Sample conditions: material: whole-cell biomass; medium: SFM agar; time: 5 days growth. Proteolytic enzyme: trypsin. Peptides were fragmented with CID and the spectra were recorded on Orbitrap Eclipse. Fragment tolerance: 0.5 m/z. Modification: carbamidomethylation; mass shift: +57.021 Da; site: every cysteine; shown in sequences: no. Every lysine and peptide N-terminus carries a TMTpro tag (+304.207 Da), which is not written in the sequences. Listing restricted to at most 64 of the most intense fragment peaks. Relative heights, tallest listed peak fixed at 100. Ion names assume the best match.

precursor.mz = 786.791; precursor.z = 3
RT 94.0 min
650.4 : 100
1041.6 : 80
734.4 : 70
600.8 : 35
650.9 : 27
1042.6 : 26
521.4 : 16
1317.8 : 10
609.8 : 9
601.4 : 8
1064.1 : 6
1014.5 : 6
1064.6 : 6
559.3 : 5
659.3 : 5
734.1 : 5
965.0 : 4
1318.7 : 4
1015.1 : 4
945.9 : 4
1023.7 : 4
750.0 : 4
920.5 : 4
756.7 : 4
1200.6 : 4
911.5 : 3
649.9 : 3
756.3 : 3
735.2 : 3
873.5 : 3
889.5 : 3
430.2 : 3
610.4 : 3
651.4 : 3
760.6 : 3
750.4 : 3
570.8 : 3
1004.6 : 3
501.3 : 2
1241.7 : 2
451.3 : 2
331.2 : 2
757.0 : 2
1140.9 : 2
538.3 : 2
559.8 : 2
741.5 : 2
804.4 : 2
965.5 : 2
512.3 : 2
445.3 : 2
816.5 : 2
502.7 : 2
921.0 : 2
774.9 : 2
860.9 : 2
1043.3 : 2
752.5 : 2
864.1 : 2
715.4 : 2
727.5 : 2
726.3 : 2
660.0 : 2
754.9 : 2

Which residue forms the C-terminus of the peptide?
R (arginine).

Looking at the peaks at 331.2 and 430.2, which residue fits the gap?
They sit 99.0 apart, and that matches valine (V) (residue mass 99.1).

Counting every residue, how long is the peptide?
Its length is 21 residues.

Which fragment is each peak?
331.2 y(3); 430.2 y(4); 501.3 y(5); 816.5 y(8); 873.5 y(9); 1041.6 y(11); 521.4 y(11)++; 1140.9 y(12); 570.8 y(12)++; 1241.7 y(13); 889.5 b(6); 1004.6 b(7); 609.8 b(9)++; 1317.8 b(10); 1014.5 b(18)++; 1200.6 b(9)-H2O; 650.4 b(10)-H2O++; 734.4 b(12)-H2O++; 1042.6 y(11) 13C; 1318.7 b(10) 13C

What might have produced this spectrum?
TVLDGVDLTVPAGTTLAVVGR, confident

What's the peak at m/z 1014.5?
m/z 1014.5 is due to b(18)++, that is, the first 18 residues (TVLDGVDLTVPAGTTLAV), charge 2+.

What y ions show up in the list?
y3, y4, y5, y8, y9, y11, y12 and y13.

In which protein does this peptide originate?
ABC transporter ATP-binding protein (KY5_2387c, A0A291Q7C7), residues 358 to 378.

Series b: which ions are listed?
b6, b7, b9, b10 and b18.